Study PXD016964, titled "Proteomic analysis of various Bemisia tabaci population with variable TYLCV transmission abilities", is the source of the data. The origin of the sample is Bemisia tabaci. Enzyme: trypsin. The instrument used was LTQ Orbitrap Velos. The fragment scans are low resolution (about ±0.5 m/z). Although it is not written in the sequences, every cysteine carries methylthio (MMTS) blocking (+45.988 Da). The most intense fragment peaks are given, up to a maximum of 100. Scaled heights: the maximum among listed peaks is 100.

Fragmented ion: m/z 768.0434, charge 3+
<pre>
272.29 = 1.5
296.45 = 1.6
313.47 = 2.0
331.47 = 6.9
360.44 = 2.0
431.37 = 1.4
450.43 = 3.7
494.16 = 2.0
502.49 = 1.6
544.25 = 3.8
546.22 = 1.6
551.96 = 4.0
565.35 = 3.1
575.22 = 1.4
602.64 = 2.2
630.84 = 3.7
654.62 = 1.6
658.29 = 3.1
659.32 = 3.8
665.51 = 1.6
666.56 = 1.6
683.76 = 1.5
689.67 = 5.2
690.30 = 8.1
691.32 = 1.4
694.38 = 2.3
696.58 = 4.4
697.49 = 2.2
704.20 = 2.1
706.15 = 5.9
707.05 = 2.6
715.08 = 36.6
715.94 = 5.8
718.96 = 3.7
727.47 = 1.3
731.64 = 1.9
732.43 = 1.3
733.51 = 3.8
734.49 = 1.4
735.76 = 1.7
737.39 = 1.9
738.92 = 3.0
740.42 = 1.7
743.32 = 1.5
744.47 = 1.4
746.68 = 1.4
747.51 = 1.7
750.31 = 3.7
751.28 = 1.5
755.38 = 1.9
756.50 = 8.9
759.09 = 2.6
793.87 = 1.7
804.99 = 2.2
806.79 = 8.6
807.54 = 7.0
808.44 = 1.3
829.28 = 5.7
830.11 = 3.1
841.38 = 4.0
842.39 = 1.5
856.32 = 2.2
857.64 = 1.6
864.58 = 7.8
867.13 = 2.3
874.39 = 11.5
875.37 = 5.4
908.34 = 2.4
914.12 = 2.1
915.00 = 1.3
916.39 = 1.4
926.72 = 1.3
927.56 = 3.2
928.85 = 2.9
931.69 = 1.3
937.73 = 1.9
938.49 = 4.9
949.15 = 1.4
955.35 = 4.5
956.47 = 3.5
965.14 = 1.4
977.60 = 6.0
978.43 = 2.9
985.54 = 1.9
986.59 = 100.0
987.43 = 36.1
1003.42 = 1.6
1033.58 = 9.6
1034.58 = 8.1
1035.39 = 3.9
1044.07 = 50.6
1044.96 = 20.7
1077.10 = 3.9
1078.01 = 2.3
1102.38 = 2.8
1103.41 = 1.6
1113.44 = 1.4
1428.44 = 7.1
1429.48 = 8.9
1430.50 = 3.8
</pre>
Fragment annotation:
450.43 → y3
565.35 → y4
694.38 → y5
841.38 → y6
955.35 → y7
1102.38 → y8
630.84 → y10++
715.08 → y12++
806.79 → y14++
864.58 → y15++
986.59 → y17++
1044.07 → y18++
690.30 → b6
874.39 → b8
804.99 → b15++
691.32 → b6 iso1
842.39 → y6 iso1
875.37 → b8 iso1
1103.41 → y8 iso1
Proposed sequence: SKDPFDALPAGTFNFEDFKR
Conf.: 0.99
Competing matches: none
Error: +0.8 ppm | Explained intensity: 47% | Cleavages seen: 12 of 19 | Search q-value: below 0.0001 | From protein: Elongation factor 1-gamma (BEMITA_LOCUS7125, A0A9P0ABE7) | Residues: 257-276 | Taxon: Bemisia tabaci | Residues the ladder does not order: S1-K2, P4-F5, A7-L8, P9-A10, G11-T12, F18-R20